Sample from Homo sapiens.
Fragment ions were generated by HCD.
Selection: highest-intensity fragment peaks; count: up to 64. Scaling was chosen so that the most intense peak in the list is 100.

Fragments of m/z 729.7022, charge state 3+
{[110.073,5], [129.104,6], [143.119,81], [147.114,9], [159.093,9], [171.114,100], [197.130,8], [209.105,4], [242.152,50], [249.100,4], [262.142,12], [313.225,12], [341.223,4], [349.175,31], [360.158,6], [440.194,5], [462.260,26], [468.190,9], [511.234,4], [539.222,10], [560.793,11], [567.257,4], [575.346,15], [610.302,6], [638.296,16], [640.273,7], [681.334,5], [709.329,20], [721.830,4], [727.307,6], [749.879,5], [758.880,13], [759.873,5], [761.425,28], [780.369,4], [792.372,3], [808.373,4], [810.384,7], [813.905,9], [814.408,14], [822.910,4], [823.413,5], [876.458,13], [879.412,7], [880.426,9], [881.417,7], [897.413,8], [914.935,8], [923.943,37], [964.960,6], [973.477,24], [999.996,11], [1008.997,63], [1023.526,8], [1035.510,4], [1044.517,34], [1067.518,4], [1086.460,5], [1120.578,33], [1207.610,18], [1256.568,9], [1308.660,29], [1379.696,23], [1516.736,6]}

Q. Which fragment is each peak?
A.
147.114	y1
262.142	y2
349.175	y3
462.260	y4
575.346	y5
761.425	y6
876.458	y7
1023.526	y8
1120.578	y9
560.793	y9++
1207.610	y10
1308.660	y11
1379.696	y12
758.880	y13++
822.910	y14++
880.426	y15++
923.943	y16++
973.477	y17++
1008.997	y18++
1044.517	y19++
171.114	b2
242.152	b3
341.223	b4
1067.518	b11
129.104	y1-H2O
749.879	y13-H2O++
813.905	y14-H2O++
914.935	y16-H2O++
964.960	y17-NH3++
999.996	y18-H2O++
1035.510	y19-H2O++
143.119	a2
313.225	a4
209.105	internal HA
360.158	internal PFD
468.190	internal SDQH
110.073	Imm-H
159.093	Imm-W
814.408	y14-H2O++ isotope
823.413	y14++ isotope

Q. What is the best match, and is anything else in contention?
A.
1. VAAVSDQHATSPFDWLLSDK, probability 0.99

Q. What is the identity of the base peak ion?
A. Ion: b2. m/z: 171.114. Corresponds to the first 2 residues (VA), charge 1+.

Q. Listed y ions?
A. y1, y2, y3, y4, y5, y6, y7, y8, y9, y10, y11, y12, y13, y14, y15, y16, y17, y18 and y19.

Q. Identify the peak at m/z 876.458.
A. The signal at m/z 876.458 corresponds to y7, namely the last 7 residues (DWLLSDK), charge 1+.